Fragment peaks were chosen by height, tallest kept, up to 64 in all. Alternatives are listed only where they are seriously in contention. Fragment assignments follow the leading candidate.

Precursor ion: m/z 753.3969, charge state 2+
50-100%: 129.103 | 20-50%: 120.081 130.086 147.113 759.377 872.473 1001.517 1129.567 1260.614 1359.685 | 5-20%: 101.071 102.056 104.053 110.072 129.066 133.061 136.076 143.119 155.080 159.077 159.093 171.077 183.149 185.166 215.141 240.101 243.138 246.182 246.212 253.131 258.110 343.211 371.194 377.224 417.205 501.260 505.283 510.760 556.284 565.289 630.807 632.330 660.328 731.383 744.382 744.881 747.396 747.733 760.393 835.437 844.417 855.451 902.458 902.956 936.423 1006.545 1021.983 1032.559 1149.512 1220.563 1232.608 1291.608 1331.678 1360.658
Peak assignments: {"imm Q": 101.071, "imm E": 102.056, "imm M": 104.053, "y1-H2O": 129.103, "y1-NH3": 130.086, "y1": 147.113, "imm W": 159.093, "b2-H2O": 171.077, "int(EQ-H2O)": 240.101, "y2": 246.182, "int(EQ)": 258.110, "b6-H2O(2+)": 371.194, "y3": 377.224, "b8(2+)": 501.260, "y4": 505.283, "b9-H2O(2+)": 556.284, "b9(2+)": 565.289, "b10(2+)": 630.807, "a6": 731.383, "precursor-H2O(2+)": 744.382, "precursor-NH3(2+)": 744.881, "b6": 759.377, "b7-NH3": 855.451, "b7": 872.473, "b8": 1001.517, "y8": 1032.559, "b9": 1129.567, "a10": 1232.608, "b10": 1260.614, "a11": 1331.678, "b11": 1359.685}
Assignment: TSREWVLEQMVK - 0.99
Mods: none
Molecular formula: C66H108N18O20S
Theoretical neutral mass: 1504.7708 Da
Explained intensity: 66%
Bond coverage: 7 of 11
Protein: Homocitrate synthase NifV (SAMN02745219_02409, A0A1M6IT90)
Location: 122-133
Neutral mass: 1504.779 Da
Termini: one end was not made by the enzyme
Order not shown by the fragments: T1-E4, W5-V6

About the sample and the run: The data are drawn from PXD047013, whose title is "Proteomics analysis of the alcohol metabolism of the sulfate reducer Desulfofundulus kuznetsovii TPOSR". Source species: Desulfofundulus sp. TPOSR. The sample: strain: TPOSR (DSM 110707); genome: GCF_011393055.1; material: cells; treatment: methanol (20 mM) as electron donor; time: mid-exponential phase. Protease: trypsin. The instrument in this experiment was Orbitrap Exploris 480; ions were fragmented by HCD.